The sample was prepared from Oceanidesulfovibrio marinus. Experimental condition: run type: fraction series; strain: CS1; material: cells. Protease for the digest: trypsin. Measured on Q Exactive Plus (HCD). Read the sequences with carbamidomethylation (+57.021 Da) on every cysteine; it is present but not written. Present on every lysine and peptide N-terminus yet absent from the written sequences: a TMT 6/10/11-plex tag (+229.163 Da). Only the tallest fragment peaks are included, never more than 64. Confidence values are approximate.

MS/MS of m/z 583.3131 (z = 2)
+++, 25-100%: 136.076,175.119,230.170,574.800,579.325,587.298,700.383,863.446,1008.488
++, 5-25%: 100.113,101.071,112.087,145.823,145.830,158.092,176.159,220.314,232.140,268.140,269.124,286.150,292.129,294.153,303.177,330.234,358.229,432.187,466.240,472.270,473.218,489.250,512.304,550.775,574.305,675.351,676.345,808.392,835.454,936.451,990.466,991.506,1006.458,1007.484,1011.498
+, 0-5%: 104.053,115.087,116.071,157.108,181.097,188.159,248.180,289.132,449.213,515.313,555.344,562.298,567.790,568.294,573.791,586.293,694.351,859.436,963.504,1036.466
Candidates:
- QNDLYQR: 0.99
Modified residues: only the fixed ones; Monoisotopic mass: 1164.6090 Da; Intensity explained: 68%; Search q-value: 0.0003; Source protein: GAK system XXXCH domain-containing protein (DQK91_12515, A0A6P1ZH89); Position in protein: 174-180; Taxon: Oceanidesulfovibrio marinus
Peak identities: b3 (587.298); y1 (175.119); y4 (579.325); b4 (700.383); immonium Y (136.076); intact tag (230.170); b5 (863.446); parent-NH3++ (574.800); y5-H2O (676.345); y2-NH3 (286.150); b1 (358.229); y1-NH3 (158.092); b6 (991.506); parent-H2O++ (574.305); immonium R-NH3 (112.087); a1 (330.234); immonium Q (101.071); y6 (808.392); y3 (466.240); YQ internal (292.129); b2 (472.270); a5 (835.454); y2 (303.177); y3-NH3 (449.213); y4-NH3 (562.298); y1-H2O (157.108); y5 (694.351); a6 (963.504)